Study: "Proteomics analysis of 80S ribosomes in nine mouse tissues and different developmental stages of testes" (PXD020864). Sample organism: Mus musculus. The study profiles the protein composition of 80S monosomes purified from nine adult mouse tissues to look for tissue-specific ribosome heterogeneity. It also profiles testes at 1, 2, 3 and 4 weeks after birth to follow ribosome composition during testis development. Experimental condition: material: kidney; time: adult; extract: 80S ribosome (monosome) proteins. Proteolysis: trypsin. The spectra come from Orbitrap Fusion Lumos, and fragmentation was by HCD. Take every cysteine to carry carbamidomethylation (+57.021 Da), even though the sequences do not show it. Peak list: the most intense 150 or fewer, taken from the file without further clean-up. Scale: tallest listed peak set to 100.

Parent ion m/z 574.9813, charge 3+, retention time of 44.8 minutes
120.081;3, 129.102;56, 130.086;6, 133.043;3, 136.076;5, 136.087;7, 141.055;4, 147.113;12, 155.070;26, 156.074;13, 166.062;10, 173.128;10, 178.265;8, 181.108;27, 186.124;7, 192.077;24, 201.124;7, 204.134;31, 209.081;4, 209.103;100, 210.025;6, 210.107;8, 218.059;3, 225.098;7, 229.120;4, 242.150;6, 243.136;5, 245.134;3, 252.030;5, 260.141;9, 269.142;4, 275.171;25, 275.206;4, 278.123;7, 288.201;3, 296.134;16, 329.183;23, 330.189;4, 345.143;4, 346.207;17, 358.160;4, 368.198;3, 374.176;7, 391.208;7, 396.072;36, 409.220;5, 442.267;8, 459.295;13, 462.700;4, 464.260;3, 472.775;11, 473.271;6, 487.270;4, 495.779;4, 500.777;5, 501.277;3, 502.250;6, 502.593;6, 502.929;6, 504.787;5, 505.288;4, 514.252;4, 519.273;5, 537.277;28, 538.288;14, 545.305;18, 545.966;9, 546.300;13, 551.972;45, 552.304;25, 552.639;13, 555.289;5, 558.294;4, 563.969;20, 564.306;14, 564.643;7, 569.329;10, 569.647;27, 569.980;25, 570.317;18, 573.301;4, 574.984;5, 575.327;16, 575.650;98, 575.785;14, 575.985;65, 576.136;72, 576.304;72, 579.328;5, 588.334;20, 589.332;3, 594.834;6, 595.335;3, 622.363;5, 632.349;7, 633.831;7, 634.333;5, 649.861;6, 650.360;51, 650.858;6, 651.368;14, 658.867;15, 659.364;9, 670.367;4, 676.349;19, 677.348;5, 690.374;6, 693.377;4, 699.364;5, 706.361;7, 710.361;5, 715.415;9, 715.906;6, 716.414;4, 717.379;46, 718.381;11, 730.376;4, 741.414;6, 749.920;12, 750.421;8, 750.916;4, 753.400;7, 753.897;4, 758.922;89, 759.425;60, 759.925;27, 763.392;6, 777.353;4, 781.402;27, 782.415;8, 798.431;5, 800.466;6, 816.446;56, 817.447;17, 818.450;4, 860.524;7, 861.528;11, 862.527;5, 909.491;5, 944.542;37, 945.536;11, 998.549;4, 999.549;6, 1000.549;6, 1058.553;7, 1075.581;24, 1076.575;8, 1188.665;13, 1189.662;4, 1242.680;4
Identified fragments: -
Candidates: not identified